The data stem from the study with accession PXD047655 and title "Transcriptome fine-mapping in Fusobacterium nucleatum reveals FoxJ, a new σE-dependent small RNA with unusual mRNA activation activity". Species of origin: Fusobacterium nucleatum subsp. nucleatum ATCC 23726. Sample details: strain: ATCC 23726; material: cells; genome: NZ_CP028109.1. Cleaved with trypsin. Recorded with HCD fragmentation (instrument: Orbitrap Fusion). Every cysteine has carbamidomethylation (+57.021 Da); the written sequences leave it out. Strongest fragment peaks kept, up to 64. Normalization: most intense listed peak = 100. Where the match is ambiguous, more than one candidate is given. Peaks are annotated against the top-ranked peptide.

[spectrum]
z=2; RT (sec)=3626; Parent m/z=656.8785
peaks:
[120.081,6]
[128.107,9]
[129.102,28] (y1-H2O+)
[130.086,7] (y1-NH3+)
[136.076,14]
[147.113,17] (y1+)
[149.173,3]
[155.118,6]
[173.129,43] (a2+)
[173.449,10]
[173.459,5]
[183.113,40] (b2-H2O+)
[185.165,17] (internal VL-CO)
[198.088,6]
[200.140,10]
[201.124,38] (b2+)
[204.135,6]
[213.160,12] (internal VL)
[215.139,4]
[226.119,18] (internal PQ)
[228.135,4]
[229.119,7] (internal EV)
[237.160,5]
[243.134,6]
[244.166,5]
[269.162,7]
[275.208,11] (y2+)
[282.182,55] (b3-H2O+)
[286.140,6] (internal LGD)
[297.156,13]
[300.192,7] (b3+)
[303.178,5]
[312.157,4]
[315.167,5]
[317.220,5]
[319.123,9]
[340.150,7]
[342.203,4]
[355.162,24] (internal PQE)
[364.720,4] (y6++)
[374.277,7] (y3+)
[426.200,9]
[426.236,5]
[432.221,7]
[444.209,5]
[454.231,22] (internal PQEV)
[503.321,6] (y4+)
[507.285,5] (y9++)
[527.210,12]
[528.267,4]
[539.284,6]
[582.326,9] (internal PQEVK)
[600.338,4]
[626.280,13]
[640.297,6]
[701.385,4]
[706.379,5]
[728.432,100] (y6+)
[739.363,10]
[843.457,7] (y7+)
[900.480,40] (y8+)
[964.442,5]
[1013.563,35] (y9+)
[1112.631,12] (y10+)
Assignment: VTVLGDPQEVKK [99%]
Elemental formula: C58H101N15O19
Calculated monoisotopic mass: 1311.7398 Da
Mass error: +2.0 ppm
Share of listed intensity explained: 70%
Bond coverage: 9 of 11
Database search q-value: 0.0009
Protein match: glutamate formimidoyltransferase (ftcD, D5RBK0)
Taxon: Fusobacterium nucleatum
Neutral mass: 1311.742 Da
Order not shown by the fragments: V1-T2, P7-Q8